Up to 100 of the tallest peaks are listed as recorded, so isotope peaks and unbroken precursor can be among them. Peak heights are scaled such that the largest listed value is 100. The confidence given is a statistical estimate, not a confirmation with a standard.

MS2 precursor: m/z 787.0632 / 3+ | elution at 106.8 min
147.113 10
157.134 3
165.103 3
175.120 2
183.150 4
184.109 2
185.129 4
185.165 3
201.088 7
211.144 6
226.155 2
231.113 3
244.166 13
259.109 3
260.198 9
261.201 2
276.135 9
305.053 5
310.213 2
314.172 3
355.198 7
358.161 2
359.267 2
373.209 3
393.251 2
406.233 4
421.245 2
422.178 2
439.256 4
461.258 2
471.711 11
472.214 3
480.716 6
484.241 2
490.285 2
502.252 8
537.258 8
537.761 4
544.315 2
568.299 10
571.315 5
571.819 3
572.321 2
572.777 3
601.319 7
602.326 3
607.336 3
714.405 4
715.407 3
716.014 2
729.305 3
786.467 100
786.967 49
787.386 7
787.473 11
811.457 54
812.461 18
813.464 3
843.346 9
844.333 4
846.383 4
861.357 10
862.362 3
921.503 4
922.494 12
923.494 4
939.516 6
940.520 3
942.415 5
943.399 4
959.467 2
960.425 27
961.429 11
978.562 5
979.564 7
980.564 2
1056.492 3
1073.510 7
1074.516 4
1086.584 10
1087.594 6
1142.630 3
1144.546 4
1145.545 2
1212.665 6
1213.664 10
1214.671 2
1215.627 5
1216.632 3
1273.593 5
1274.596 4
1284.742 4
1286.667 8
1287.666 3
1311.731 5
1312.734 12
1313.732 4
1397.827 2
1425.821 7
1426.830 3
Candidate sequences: {"NPPAC[Carbamidomethyl]YGTVLAEFQPLVEEPK": 0.98}
Mods: carbamidomethylation on C5
Calculated mass: 2358.1566 Da
Explained intensity: 52%
Bond coverage: 13 of 20
From protein: Albumin (Alb, P07724)
Protein's organism: Mus musculus
Measured neutral mass: 2358.168 Da
Stretches of unproven order: N1-T8
Explained peaks: 147.113 is y1; 157.134 is internal LA-28; 183.150 is internal PL-28; 184.109 is a2; 185.129 is internal LA; 201.088 is internal AE; 211.144 is internal PL; 226.155 is y2-18; 244.166 is y2; 276.135 is internal FQ; 310.213 is internal PLV; 314.172 is internal LAE; 355.198 is y3-18; 358.161 is internal VEE; 373.209 is y3; 406.233 is y7^2+; 439.256 is internal PLVE; 461.258 is y8-18^2+; 484.241 is y4-18; 502.252 is y4; 568.299 is internal PLVEE; 601.319 is y5; 602.326 is y5 M+1; 714.405 is y6; 715.407 is y6 M+1; 811.457 is y7; 812.461 is y7 M+1; 813.464 is y7 M+2; 843.346 is b8-18; 844.333 is b8-17; 861.357 is b8; 862.362 is b8 M+1; 921.503 is y8-18; 922.494 is y8-17; 923.494 is y8-17 M+1; 939.516 is y8; 940.520 is y8 M+1; 942.415 is b9-18; 943.399 is b9-17; 960.425 is b9; 961.429 is b9 M+1; 1056.492 is b10-17; 1073.510 is b10; 1074.516 is b10 M+1; 1086.584 is y9; 1087.594 is y9 M+1; 1144.546 is b11; 1145.545 is b11 M+1; 1215.627 is y10; 1216.632 is y10 M+1; 1273.593 is b12; 1274.596 is b12 M+1; 1286.667 is y11; 1287.666 is y11 M+1

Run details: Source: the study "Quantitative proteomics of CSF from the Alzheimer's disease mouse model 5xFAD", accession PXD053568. Organism: Mus musculus. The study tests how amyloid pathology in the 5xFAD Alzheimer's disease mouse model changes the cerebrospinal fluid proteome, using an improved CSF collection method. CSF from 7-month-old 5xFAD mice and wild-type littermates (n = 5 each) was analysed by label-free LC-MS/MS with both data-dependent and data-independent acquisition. The sample: material: cerebrospinal fluid. Proteolysis was carried out with trypsin. Spectra from Q Exactive HF, fragmentation method HCD.